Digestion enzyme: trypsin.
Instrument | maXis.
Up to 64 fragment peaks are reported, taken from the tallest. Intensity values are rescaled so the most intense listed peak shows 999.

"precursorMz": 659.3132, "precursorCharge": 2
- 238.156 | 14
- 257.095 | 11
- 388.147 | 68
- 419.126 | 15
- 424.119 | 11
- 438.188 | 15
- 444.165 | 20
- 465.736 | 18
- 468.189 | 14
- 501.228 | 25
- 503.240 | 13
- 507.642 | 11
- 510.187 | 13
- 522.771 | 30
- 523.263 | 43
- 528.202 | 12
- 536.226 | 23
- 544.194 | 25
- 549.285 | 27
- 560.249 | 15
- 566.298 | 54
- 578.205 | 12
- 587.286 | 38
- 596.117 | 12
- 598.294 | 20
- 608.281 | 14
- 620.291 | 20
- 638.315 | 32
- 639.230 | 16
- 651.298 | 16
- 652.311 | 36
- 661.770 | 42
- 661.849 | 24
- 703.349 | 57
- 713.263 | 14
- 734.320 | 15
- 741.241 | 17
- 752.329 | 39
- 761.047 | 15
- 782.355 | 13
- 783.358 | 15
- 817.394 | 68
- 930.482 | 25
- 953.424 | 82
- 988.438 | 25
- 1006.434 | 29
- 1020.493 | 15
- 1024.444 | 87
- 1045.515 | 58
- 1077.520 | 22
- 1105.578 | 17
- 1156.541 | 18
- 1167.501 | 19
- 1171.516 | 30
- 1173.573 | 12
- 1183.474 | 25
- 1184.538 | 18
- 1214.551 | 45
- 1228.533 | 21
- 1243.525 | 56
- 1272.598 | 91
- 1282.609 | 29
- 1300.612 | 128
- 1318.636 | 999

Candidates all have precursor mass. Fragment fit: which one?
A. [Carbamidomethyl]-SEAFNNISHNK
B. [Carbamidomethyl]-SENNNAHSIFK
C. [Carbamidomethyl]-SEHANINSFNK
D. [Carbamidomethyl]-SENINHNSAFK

Best fit: D
Matched b and y ions: 4 for A, 8 for B, 4 for C and 14 for D.

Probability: 0.85
Ions assigned:
y5: 566.298
y6: 703.349
y7: 817.394
y8: 930.482
y8²⁺: 465.736
y9²⁺: 522.771
y10: 1173.573
y10²⁺: 587.286
b3: 388.147
b4: 501.228
b6: 752.329
b8: 953.424
b9: 1024.444
b10: 1171.516
y10-NH3: 1156.541
b6-H2O: 734.320
b9-H2O: 1006.434